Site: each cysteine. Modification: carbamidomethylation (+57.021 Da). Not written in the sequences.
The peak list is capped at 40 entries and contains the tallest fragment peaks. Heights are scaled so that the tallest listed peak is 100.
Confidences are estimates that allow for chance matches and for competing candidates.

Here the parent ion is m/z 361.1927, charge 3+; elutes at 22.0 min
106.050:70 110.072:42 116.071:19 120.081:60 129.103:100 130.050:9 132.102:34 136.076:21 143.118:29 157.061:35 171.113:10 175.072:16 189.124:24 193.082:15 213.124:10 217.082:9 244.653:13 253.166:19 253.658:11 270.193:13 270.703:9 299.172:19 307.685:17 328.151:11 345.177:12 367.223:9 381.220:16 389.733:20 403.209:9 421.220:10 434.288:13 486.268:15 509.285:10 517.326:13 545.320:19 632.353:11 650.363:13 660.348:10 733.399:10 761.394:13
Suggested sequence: KTDLRFQSS - 0.99
PTMs: none; Formula: C46H76N14O16; Calculated monoisotopic mass: 1080.5564 Da; Order taken from the database: K1-D3, L4-R5
What each peak is: 106.050 -> y1 | 120.081 -> immonium F | 175.072 -> y2-H2O | 193.082 -> y2 | 213.124 -> b2-NH3 | 299.172 -> b5-NH3++ | 307.685 -> b5++ | 328.151 -> b3-NH3 | 345.177 -> b3 | 381.220 -> b6++ | 486.268 -> int. TDLR | 545.320 -> int. LRFQ

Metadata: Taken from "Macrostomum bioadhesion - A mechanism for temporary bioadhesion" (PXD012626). Biological source: Macrostomum lignano. Digest: Lys-N. The measurements used Q Exactive as the mass spectrometer and HCD for fragmentation.